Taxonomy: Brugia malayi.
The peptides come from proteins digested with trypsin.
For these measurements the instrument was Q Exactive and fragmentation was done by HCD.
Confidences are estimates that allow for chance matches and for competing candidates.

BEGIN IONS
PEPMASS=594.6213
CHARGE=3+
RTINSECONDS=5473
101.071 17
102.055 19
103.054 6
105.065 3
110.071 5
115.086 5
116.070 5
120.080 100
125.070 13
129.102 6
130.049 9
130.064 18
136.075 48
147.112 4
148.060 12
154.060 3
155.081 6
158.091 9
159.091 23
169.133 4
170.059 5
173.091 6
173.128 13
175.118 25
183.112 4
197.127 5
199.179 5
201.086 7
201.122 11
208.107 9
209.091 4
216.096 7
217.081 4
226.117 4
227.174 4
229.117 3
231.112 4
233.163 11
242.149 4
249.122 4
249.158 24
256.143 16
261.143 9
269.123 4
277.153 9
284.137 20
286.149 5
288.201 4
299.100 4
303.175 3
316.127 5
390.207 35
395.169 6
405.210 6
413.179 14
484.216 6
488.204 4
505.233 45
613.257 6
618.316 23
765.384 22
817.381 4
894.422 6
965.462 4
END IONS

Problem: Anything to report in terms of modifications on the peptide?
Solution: Negative.

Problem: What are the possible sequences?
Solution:
  YIQPWEAEFIDSQR, probability 99%

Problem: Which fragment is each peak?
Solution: 101.071 -> immonium Q | 102.055 -> immonium E | 120.080 -> immonium F | 136.075 -> immonium Y | 158.091 -> y1-NH3 | 159.091 -> immonium W | 173.091 -> int. EA-CO | 175.118 -> y1 | 201.086 -> int. EA | 201.122 -> int. ID-CO | 216.096 -> int. SQ | 226.117 -> int. QP | 229.117 -> int. ID | 242.149 -> int. IQ | 249.158 -> a2 | 256.143 -> int. PW-CO | 277.153 -> b2 | 284.137 -> int. PW | 286.149 -> y2-NH3 | 303.175 -> y2 | 316.127 -> int. WE | 390.207 -> y3 | 395.169 -> int. PWE-H2O | 405.210 -> b3 | 413.179 -> int. PWE | 484.216 -> int. PWEA | 488.204 -> y4-NH3 | 505.233 -> y4 | 613.257 -> int. PWEAE | 618.316 -> y5 | 765.384 -> y6 | 817.381 -> b6 | 894.422 -> y7 | 965.462 -> y8

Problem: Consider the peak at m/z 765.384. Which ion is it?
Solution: That peak, m/z 765.384, is y6: the last 6 residues (FIDSQR), charge 1+.